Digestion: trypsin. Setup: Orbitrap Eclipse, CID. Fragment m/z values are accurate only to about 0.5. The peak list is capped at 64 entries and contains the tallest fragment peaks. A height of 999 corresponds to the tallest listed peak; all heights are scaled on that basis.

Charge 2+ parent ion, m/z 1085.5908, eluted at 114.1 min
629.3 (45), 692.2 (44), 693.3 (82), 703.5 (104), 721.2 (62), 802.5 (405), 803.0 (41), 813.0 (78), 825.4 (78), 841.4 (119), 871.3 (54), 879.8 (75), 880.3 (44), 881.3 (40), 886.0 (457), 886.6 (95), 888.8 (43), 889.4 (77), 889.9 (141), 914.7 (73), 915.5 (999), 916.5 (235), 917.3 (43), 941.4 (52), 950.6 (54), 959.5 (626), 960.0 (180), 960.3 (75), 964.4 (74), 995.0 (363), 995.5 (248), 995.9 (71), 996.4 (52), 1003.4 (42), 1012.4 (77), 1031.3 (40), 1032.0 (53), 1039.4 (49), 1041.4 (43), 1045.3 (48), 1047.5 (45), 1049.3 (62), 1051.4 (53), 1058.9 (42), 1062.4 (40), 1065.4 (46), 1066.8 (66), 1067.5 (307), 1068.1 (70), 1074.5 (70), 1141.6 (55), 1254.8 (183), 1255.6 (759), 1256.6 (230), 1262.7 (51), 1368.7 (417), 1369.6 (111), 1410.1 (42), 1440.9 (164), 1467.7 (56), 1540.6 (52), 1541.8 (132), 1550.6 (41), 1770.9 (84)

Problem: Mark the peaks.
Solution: y6 at 629.3 | y11 at 1255.6 | y12 at 1368.7 | y13 at 1467.7 | b4 at 703.5 | b5 at 802.5 | b6 at 915.5 | b8 at 1141.6 | b9 at 1254.8 | b10 at 1440.9 | b11 at 1541.8 | b14 at 1770.9 | y11+i at 1256.6 | y12+i at 1369.6

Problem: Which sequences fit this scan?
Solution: (tmtpro)-ADLVVLPELWTTGAFAY
Match probability: 99%

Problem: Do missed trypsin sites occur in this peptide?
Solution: Zero missed sites.

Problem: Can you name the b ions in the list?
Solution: b4, b5, b6, b8, b9, b10, b11 and b14.

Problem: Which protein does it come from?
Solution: N-formylglutamate deformylase (KY5_4140, A0A291QC61), residues 36 to 52.

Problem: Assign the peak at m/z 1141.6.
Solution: The ion b8 accounts for m/z 1141.6: the first 8 residues (ADLVVLPE), charge 1+.